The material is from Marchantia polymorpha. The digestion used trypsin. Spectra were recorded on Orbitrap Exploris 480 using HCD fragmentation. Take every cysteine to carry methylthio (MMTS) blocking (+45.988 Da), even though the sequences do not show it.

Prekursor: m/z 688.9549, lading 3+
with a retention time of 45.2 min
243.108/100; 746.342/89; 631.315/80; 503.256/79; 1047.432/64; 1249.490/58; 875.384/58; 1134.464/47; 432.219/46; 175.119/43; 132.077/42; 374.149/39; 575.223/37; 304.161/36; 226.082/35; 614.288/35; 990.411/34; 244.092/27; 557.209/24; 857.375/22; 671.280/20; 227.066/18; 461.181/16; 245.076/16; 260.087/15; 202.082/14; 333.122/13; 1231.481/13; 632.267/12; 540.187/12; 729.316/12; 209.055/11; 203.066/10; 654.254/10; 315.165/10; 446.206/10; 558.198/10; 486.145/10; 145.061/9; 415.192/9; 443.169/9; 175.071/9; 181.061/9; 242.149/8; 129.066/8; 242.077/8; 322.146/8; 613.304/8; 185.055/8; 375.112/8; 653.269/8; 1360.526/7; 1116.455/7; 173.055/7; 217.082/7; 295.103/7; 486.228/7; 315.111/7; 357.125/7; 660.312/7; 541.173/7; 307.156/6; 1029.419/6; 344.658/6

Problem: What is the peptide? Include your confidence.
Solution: NQMSNLQDSGDEDQAQER
Probability: 0.99
Not ruled out: none

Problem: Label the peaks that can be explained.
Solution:
- internal SG, 145.061
- internal GD, 173.055
- internal DS-CO, 175.071
- y1, 175.119
- internal DS-H2O, 185.055
- internal SN, 202.082
- internal DS, 203.066
- internal DE-CO, 217.082
- b2-NH3, 226.082
- internal DE-H2O, 227.066
- internal DSG-H2O, 242.077
- internal LQ, 242.149
- b2, 243.108
- internal QD, 244.092
- internal DE, 245.076
- internal DSG, 260.087
- y2, 304.161
- y5-H2O 2+, 307.156
- internal MSN-H2O, 315.111
- internal SNL, 315.165
- internal MSN, 333.122
- b3-NH3, 357.125
- b3, 374.149
- internal DSGD, 375.112
- y3-NH3, 415.192
- y3, 432.219
- b4-H2O, 443.169
- internal MSNL, 446.206
- b4, 461.181
- y4-NH3, 486.228
- y4, 503.256
- b5-H2O, 557.209
- b5-NH3, 558.198
- b5, 575.223
- y5-H2O, 613.304
- y5-NH3, 614.288
- y5, 631.315
- b6-NH3, 671.280
- y6-NH3, 729.316
- y6, 746.342
- y7-H2O, 857.375
- y7, 875.384
- y8, 990.411
- y9-H2O, 1029.419
- y9, 1047.432
- y10-H2O, 1116.455
- y10, 1134.464
- y11-H2O, 1231.481
- y11, 1249.490
- y12-NH3, 1360.526

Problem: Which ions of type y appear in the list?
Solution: y1, y2, y3, y4, y5, y6, y7, y8, y9, y10 and y11.

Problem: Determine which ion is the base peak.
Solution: m/z 243.108 is labelled b2, which refers to the first 2 residues (NQ), charge 1+.

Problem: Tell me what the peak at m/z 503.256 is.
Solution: For m/z 503.256, the assignment is y4: the last 4 residues (AQER), charge 1+.

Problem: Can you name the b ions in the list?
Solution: b2, b3, b4 and b5.